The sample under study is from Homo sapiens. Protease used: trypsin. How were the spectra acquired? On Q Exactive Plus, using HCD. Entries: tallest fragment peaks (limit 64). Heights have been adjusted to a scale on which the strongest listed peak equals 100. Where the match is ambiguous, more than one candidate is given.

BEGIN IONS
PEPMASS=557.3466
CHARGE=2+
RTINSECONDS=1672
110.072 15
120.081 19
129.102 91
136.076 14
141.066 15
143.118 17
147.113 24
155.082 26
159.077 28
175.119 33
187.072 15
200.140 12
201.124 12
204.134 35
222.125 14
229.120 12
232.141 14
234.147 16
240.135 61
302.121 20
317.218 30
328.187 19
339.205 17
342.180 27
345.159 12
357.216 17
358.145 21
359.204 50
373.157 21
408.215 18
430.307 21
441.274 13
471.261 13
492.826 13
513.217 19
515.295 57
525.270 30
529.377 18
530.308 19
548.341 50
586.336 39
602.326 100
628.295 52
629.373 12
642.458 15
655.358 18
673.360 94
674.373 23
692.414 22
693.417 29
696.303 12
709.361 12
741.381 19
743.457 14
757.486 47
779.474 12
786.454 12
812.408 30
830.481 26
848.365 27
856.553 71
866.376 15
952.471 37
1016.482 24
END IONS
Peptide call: EKVDLVLLGK
Conf.: 0.99
Mods: none
Monoisotopic mass: 1112.6805 Da
Mass error: -1.7 ppm
Intensity explained: 32%
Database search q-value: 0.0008
Source protein: Electron transfer flavoprotein subunit beta (ETFB, P38117)
Protein's organism: Homo sapiens
Marked peaks: 147.113 (y1), 204.134 (y2), 317.218 (y3), 430.307 (y4), 529.377 (y5), 642.458 (y6), 757.486 (y7), 856.553 (y8), 492.826 (y9++), 357.216 (b3), 129.102 (y1-H2O), 240.135 (b2-H2O), 339.205 (b3-H2O), 779.474 (b7-H2O), 548.341 (prec-H2O++), 328.187 (internal-VDL), 441.274 (internal-DLVL)